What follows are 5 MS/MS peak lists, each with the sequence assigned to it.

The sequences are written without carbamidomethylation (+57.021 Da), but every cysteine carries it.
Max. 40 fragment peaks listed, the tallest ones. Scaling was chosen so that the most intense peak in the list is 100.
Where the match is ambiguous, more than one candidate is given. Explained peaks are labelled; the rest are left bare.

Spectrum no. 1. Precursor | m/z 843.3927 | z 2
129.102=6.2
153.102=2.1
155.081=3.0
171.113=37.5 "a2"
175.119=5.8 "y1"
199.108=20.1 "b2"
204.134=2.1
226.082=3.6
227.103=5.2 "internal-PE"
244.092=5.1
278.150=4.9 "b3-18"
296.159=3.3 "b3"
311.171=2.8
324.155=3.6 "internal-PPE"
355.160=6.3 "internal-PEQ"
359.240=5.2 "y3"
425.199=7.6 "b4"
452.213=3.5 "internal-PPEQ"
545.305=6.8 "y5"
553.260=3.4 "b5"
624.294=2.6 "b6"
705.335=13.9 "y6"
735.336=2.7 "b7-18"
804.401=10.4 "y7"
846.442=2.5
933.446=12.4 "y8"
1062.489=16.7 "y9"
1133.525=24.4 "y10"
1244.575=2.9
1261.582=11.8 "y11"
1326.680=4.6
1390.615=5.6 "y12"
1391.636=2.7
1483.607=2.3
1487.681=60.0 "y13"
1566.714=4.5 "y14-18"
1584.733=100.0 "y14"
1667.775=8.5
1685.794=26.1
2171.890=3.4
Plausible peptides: {"TPPEQAEEVCGEALR": "firm"}

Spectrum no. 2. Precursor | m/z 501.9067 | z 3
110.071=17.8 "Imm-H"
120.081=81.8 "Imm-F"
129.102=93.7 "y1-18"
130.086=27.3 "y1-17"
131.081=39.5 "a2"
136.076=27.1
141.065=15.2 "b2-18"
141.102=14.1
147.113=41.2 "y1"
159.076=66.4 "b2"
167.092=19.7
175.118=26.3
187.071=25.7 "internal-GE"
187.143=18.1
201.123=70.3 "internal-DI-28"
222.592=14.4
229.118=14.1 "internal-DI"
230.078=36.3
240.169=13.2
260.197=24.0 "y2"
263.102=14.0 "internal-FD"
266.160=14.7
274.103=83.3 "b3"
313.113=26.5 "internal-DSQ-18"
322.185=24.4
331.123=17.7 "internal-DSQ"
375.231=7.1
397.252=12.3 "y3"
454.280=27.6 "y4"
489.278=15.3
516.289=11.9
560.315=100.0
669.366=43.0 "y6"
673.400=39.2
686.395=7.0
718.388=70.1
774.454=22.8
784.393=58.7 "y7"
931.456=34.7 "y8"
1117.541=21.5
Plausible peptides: {"TGDIGEFDSQGHLK": "firm"}

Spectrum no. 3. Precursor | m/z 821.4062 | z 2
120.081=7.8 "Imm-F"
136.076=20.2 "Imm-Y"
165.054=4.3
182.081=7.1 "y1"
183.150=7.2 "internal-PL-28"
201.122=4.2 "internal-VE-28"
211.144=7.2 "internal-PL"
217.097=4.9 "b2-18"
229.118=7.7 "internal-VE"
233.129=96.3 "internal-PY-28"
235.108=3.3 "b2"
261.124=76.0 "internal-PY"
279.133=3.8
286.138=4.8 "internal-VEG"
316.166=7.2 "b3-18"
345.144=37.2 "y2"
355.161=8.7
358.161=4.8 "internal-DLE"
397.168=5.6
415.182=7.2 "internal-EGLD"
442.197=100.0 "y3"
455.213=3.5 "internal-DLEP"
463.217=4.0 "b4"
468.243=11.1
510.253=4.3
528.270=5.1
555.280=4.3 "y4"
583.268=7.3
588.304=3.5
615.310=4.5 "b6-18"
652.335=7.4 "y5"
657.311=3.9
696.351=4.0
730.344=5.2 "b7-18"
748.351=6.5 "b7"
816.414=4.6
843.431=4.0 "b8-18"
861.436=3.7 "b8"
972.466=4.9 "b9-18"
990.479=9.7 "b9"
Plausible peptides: {"FSVEGLDLEPLPYY": "firm"}

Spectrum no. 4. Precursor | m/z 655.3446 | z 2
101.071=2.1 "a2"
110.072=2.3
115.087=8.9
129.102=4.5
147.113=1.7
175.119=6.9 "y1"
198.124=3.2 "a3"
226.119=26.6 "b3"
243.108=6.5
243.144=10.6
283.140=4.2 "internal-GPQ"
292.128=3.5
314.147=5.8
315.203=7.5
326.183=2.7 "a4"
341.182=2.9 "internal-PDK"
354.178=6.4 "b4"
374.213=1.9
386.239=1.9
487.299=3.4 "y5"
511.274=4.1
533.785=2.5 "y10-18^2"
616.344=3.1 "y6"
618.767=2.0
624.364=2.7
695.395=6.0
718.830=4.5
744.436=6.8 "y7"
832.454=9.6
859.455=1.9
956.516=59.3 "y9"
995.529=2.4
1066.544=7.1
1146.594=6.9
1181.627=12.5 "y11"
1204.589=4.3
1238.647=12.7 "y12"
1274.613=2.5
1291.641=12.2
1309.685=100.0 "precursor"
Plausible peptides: {"AGPQPDKEAAVAR": "firm"}

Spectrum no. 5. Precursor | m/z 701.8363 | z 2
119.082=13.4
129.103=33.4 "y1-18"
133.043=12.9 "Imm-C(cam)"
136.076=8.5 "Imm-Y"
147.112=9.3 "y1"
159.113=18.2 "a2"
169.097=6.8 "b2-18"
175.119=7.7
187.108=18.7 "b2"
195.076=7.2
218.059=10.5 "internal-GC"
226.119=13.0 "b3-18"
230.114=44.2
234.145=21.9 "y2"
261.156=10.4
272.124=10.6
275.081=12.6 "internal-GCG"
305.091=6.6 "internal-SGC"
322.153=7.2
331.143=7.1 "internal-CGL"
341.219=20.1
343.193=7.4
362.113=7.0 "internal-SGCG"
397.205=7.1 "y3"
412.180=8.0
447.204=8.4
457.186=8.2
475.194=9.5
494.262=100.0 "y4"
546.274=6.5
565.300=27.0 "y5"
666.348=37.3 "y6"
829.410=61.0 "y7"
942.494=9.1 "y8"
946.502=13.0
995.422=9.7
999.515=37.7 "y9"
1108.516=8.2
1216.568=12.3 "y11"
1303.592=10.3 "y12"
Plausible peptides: {"VSGCGLYTAPYSK": "firm"}

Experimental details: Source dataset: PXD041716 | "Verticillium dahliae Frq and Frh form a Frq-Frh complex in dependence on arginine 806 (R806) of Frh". This one is from Verticillium dahliae JR2. Protein cleavage by trypsin. Spectra from Q Exactive HF. Peaks come from MaxQuant's processed lists, in which most multiply charged fragments are given as 1+.